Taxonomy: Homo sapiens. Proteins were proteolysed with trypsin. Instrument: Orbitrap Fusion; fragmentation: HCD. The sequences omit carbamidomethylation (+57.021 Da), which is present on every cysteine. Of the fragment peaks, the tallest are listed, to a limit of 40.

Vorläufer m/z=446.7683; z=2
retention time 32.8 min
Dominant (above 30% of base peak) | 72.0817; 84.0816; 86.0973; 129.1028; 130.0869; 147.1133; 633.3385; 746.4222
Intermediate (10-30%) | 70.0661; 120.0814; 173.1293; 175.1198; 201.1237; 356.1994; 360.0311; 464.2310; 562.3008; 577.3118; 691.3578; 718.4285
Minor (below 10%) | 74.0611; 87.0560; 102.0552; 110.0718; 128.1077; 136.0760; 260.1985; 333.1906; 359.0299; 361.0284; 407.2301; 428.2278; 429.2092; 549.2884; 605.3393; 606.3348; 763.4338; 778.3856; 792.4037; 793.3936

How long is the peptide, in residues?
Its length is 7 residues.

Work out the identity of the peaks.
84.0816 -> immonium K-17 | 86.0973 -> immonium L/I | 102.0552 -> immonium E | 129.1028 -> y1-18 | 130.0869 -> y1-17 | 136.0760 -> immonium Y | 147.1133 -> y1 | 260.1985 -> y2 | 562.3008 -> b4 | 605.3393 -> a5 | 633.3385 -> b5 | 718.4285 -> a6 | 746.4222 -> b6

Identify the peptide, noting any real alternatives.
1) YRLEALK 0.90

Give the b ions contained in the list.
b4, b5 and b6.